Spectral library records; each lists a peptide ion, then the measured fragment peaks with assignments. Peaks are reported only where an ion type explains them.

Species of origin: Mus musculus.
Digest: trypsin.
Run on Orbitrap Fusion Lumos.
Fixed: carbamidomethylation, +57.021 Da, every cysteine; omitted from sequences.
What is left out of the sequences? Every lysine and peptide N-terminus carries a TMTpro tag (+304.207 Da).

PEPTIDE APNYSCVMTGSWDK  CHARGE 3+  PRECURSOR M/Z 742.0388
    136.075 601 = Imm-Y
    159.076 38 = internal TG
    159.091 189 = Imm-W
    212.102 82 = internal PN
    248.069 38 = internal SC
    302.113 36 = internal WD
    305.214 534 = tag ion
    348.256 91 = a1
    376.251 714 = b1
    451.319 781 = y1
    566.346 500 = y2
    587.346 1000 = b3
    722.413 107 = a4
    750.410 487 = b4
    752.425 158 = y3
    819.431 308 = b5-H2O
    837.444 320 = b5
    896.478 178 = y5
    997.469 229 = b6
    1068.545 38 = a7
    1096.545 79 = b7
Match probability: 99%

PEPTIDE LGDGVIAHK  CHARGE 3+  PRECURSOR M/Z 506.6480
    110.071 501 = Imm-H
    181.108 39 = internal AH-CO
    209.103 93 = internal AH
    294.693 320 = y2^2
    305.214 291 = tag ion
    390.303 103 = a1
    418.298 341 = b1
    451.319 896 = y1
    475.319 100 = b2
    570.367 48 = y2-H2O
    588.378 377 = y2
    590.346 368 = b3
    647.367 1000 = b4
    659.415 350 = y3
    718.441 415 = a5
    746.435 883 = b5
    772.499 81 = y4
    831.524 31 = a6
    859.519 194 = b6
    930.556 111 = b7
Match probability: 99%

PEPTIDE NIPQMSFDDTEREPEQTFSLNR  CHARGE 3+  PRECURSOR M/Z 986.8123
    112.087 43 = Imm-R-NH3
    120.080 91 = Imm-F
    175.118 347 = y1
    226.118 288 = internal PQ
    272.135 200 = y2-NH3
    289.161 58 = y2
    305.214 95 = tag ion
    355.160 118 = internal PEQ
    357.158 52 = internal PQM
    391.262 126 = a1
    419.257 1000 = b1
    489.277 89 = y4
    504.346 319 = a2
    532.340 541 = b2
    636.345 106 = y5
    737.392 116 = y6
    757.450 165 = b4
    848.429 51 = y7-NH3
    865.450 306 = y7
    1091.545 851 = y9
    1202.576 72 = y10-H2O
    1220.588 199 = y10
    1606.779 679 = y13
    1704.781 61 = y14-NH3
    1721.805 371 = y14
    2410.062 192 = y20-NH3
    2958.414 454 = precursor
Match probability: 99%